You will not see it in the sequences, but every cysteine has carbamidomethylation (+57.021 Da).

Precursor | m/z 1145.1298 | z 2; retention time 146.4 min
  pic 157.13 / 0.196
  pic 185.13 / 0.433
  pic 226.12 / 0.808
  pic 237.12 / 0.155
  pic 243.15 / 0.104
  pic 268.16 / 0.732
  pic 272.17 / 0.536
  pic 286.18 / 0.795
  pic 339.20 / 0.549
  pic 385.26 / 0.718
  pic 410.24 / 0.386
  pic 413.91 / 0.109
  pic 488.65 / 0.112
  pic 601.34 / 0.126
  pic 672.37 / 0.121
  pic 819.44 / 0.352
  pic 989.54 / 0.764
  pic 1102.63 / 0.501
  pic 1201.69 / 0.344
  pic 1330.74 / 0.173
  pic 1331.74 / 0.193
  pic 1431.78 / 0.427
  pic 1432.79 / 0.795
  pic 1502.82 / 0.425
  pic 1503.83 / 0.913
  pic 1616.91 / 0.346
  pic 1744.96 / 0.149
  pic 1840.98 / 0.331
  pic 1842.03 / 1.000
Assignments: 272.17: y2, 385.26: y3, 601.34: y5, 672.37: y6, 819.44: y7, 989.54: y9, 1102.63: y10, 1201.69: y11, 1330.74: y12, 1431.78: y13, 1502.82: y14, 185.13: b2, 286.18: b3, 268.16: b3-H2O, 157.13: a2, 226.12: internal PQ, 339.20: internal PQL, 410.24: internal PQLA, 1331.74: y12 iso1
Leading candidate: ALTYPQLATEVLGLFATDIPR
Reliability: confident, 99%
Modified residues: none | Share of listed intensity explained: 68% | Cleavages seen: 13 of 20 | Precursor neutral mass: 2288.245 Da | Order not shown by the fragments: A1-L2, Y4-L7, G13-L14, T17-D18, P20-R21

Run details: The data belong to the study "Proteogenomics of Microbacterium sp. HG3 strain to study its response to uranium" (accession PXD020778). Species of origin: Microbacterium sp. Sample details: strain: HG3. Proteolysis: trypsin. Instrument of acquisition: Q Exactive HF.